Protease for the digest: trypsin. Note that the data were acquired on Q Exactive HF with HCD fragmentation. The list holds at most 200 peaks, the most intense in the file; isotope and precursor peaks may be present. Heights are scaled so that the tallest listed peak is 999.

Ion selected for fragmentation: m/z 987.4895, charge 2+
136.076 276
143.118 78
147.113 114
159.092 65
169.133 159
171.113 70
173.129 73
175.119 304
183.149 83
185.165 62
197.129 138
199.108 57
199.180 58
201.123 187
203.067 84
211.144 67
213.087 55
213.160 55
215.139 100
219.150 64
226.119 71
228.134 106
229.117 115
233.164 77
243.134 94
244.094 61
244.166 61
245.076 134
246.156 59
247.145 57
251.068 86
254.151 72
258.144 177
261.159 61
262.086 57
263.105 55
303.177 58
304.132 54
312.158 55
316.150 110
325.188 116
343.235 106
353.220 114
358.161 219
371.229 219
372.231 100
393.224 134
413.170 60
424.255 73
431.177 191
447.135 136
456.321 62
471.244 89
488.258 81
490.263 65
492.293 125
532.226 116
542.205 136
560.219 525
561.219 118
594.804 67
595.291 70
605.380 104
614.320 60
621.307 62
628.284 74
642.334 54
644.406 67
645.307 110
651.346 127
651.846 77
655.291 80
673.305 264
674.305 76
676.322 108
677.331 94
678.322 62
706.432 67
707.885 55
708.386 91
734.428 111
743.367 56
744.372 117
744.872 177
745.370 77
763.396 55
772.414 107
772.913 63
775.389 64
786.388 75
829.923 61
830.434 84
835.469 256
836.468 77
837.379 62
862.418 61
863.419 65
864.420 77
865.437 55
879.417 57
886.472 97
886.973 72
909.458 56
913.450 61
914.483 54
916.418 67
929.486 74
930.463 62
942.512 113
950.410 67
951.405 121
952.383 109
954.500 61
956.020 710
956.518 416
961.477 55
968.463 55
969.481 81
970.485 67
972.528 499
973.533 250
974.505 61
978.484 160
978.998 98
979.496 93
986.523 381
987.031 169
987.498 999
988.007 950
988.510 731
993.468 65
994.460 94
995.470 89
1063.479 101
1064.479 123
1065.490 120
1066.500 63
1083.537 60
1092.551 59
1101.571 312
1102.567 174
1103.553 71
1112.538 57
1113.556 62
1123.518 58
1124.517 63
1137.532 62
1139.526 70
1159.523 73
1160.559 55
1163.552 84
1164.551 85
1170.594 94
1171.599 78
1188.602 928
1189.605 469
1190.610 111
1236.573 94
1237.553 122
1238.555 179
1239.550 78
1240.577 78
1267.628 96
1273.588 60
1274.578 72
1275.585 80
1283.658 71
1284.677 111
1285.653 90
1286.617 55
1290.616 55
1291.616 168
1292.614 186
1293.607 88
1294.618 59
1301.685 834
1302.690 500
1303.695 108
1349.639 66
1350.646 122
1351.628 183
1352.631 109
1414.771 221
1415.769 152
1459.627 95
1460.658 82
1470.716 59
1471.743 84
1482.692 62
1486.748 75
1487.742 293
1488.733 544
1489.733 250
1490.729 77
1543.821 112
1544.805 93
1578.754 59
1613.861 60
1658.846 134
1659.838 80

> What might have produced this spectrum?
SDIDEILSEHTEIVFAR, probability 99%

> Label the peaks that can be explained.
  173.129 int LS-CO
  175.119 y1+
  185.165 int IV-CO
  201.123 int LS
  203.067 b2+
  213.160 int IV
  215.139 int EI-CO
  219.150 int VF-CO
  229.117 int DI
  243.134 int EI
  245.076 int DE
  246.156 y2+
  247.145 int VF
  316.150 b3+
  358.161 int IDE
  393.224 y3+
  413.170 b4-H2O+
  431.177 b4+
  471.244 int IDEI
  492.293 y4+
  532.226 a5+
  542.205 b5-H2O+
  560.219 b5+
  561.219 b5+ isotope
  594.804 y10++
  605.380 y5+
  645.307 a6+
  651.346 y11++
  651.846 y11++ isotope
  655.291 b6-H2O+
  673.305 b6+
  674.305 b6+ isotope
  707.885 y12++
  708.386 y12++ isotope
  734.428 y6+
  772.414 y13++
  772.913 y13++ isotope
  786.388 b7+
  829.923 y14++
  835.469 y7+
  836.468 y7+ isotope
  886.472 y15++
  886.973 y15++ isotope
  972.528 y8+
  973.533 y8+ isotope
  978.484 precursor-H2O++
  987.498 precursor++
  988.007 precursor++ isotope
  988.510 precursor++ 2nd isotope
  1101.571 y9+
  1102.567 y9+ isotope
  1139.526 b10+
  1170.594 y10-H2O+
  1171.599 y10-H2O+ isotope
  1188.602 y10+
  1189.605 y10+ isotope
  1190.610 y10+ 2nd isotope
  1240.577 b11+
  1301.685 y11+
  1302.690 y11+ isotope
  1303.695 y11+ 2nd isotope
  1414.771 y12+
  1415.769 y12+ isotope
  1482.692 b13+
  1543.821 y13+
  1658.846 y14+
  1659.838 y14+ isotope

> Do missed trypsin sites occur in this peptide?
None were missed.

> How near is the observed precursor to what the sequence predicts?
The computed m/z is 987.4944; the error is therefore -4.9 ppm.

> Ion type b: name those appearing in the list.
b2, b3, b4, b5, b6, b7, b10, b11 and b13.